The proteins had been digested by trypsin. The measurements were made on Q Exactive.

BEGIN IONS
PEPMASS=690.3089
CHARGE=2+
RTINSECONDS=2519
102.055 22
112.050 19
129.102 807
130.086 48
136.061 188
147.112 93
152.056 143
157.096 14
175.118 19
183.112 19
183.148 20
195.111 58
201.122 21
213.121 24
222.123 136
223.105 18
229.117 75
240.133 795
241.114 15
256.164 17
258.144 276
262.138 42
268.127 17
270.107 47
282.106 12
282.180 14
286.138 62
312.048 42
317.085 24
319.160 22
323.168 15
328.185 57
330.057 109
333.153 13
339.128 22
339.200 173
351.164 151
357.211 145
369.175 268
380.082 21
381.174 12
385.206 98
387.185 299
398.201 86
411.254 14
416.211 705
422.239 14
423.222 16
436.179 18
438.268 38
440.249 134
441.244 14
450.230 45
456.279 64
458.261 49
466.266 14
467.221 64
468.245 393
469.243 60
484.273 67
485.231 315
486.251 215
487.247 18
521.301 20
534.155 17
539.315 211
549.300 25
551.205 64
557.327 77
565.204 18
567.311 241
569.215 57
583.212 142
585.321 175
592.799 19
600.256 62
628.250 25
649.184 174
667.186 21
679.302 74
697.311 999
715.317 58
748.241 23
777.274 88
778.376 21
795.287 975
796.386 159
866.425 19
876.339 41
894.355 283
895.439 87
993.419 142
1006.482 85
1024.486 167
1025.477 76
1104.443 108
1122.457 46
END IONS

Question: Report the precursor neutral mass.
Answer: Multiplying (m/z − 1.00728) by 2 gives a neutral mass of 1378.603 Da.

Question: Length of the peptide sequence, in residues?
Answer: 12 amino acid residues.

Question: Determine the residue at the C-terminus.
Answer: The residue is lysine (K).

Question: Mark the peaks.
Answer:
697.311: y7-H3PO4
795.287: y7
129.102: y1-H2O
240.133: b2-H2O
416.211: y4
468.245: b4-H2O
485.231: y5-H3PO4
387.185: b3
894.355: y8
258.144: b2
369.175: b3-H2O
567.311: b5-H2O
486.251: b4
585.321: b5
649.184: int. PDS[Phospho]PGD
339.200: int. KEV-H2O
1024.486: y10-H3PO4
796.386: y8-H3PO4
357.211: int. KEV
993.419: y9
583.212: y5
147.112: y1
777.274: y7-H2O
895.439: y9-H3PO4
398.201: y4-H2O
557.327: a5
229.117: int. EV
456.279: int. KEVV
600.256: y6-H3PO4
328.185: int. EVV
458.261: a4
130.086: y1-NH3
270.107: int. PGD
1122.457: y10
262.138: y2
876.339: y8-H2O
319.160: y3
102.055: a1
380.082: int. PDS[Phospho]
201.122: int. EV-CO
866.425: b8-H3PO4
565.204: y5-H2O
534.155: int. PDS[Phospho]PG
241.114: b2-NH3

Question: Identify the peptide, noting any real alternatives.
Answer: EKEVVPDS[Phospho]PGDK - 99%

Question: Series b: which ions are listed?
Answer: b2, b3, b4 and b5.

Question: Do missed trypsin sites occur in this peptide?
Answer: 1, on the C-terminal side of K2.

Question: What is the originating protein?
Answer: Microtubule-associated protein 1A (Map1a, P34926, Rattus norvegicus), residues 591 to 602 (not unique: other genes encoding it, 2).